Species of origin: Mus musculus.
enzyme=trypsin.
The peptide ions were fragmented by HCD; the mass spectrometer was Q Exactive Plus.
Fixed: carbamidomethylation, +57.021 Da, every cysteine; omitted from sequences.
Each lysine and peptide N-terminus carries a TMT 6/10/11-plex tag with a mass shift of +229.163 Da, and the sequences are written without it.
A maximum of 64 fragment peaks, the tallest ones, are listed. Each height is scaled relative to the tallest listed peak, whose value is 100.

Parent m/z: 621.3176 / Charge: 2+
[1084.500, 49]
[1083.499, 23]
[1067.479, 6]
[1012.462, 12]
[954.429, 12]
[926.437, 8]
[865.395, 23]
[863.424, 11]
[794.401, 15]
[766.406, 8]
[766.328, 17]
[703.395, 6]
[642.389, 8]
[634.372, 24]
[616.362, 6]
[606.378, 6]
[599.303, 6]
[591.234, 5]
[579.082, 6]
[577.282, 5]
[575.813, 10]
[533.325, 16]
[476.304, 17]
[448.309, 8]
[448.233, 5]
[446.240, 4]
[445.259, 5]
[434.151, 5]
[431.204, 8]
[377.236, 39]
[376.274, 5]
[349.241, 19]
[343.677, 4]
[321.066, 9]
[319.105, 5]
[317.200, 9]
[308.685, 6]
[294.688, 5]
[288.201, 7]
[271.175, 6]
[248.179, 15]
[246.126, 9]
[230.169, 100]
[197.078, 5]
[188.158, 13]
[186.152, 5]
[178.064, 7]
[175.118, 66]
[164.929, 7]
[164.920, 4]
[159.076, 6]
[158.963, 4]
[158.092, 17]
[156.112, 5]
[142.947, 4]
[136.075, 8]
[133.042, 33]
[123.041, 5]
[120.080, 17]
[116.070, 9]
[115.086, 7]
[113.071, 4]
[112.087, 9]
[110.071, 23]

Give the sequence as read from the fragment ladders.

Given a precursor m/z of 621.3176 and a charge of 2+, the neutral mass equals 1240.621 Da.

Series: y; read from: C-terminus; start: water plus a proton (19.018):
y1 175.118: +156.100 = R
y2 288.201: +113.083 = L/I
y3 448.233: +160.032 = C(+57.02)
y(n) 766.328: +318.095 = a gap, not read here
y(n) 865.395: +99.067 = V
What is left from the last y ion to MH+: 376.23 = F with the terminal +229.16

b ions read from the N-terminal end; the starting point is a proton (1.007):
b1 377.236: +376.229 = F with the terminal +229.16
b2 476.304: +99.068 = V
b3 533.325: +57.021 = G
b4 634.372: +101.047 = T
b5 794.401: +160.029 = C(+57.02)
b6 954.429: +160.028 = C(+57.02)
From the final b ion to the full peptide (MH+, water subtracted): 269.19 = a gap that could be L/I + R

The assignment is FVGTCCLR, and calculation gives its mass as 1240.626 Da. The mass differences alone cannot distinguish L from I.

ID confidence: 0.99
Interpreted peaks:
  112.087 imm. R-NH3
  120.080 imm. F
  133.042 imm. C(cam)
  158.092 y1-NH3
  175.118 y1
  230.169 intact tag
  271.175 y2-NH3
  288.201 y2
  319.105 int(GTC)
  349.241 a1
  377.236 b1
  431.204 y3-NH3
  434.151 int(CCL)
  448.233 y3
  448.309 a2
  476.304 b2
  533.325 b3
  591.234 y4-NH3
  606.378 a4
  616.362 b4-H2O
  634.372 b4
  766.328 y6
  766.406 a5
  794.401 b5
  865.395 y7
  926.437 a6
  954.429 b6